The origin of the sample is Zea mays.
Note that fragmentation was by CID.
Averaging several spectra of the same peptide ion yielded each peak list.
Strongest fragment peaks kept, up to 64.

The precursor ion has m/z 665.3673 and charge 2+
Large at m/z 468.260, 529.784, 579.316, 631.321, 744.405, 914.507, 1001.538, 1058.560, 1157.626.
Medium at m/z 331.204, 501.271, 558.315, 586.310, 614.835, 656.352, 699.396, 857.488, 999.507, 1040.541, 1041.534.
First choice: TAVGSGLIYHGVR
ID confidence: almost certain
Elemental formula: C59H96N18O17
Calculated monoisotopic mass: 1328.7201 Da
Bonds covered: 10 of 12
Order taken from the database: G11-R13
Fragment annotation:
331.204,y3
468.260,y4
631.321,y5
744.405,y6
857.488,y7
914.507,y8
1001.538,y9
501.271,y9^2
1058.560,y10
529.784,y10^2
1157.626,y11
579.316,y11^2
614.835,y12^2
586.310,b7
699.396,b8
999.507,b10
1040.541,y10-H2O
1041.534,y10-NH3
558.315,a7
656.352,p-H2O^2